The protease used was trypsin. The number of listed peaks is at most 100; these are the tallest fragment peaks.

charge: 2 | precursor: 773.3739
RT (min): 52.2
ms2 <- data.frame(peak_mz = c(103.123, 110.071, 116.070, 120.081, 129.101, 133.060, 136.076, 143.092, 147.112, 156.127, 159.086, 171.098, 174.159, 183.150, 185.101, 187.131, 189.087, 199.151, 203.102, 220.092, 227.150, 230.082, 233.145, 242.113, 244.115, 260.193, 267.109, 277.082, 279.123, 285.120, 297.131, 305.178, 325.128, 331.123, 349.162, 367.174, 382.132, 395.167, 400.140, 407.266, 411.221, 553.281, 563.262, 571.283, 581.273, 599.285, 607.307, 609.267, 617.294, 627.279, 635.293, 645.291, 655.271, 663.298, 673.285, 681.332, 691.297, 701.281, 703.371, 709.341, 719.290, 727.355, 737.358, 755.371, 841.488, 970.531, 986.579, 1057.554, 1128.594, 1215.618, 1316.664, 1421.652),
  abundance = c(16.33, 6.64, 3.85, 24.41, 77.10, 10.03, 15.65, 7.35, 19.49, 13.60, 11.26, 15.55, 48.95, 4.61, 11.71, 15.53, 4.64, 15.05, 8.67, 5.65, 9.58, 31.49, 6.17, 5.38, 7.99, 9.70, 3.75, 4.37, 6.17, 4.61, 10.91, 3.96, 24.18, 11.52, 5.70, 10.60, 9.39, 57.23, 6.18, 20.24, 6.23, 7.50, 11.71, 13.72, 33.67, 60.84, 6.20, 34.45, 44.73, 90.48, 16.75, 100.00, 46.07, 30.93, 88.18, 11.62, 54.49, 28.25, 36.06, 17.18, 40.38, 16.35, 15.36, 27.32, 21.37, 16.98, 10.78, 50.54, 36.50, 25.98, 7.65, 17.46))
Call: DNTSASESSFIFLK - 0.99
Calculated monoisotopic mass: 1544.7359 Da
Bond coverage: 9 of 13
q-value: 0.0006
Measured neutral mass: 1544.733 Da
Stretches of unproven order: D1-N2, S8-I11
Peak identities:
Imm-F: 120.081
y1-H2O: 129.101
y1: 147.112
y2: 260.193
b3: 331.123
b4-H2O: 400.140
y3: 407.266
y7: 841.488
y8: 970.531
y9: 1057.554
y10: 1128.594
y11: 1215.618
y12: 1316.664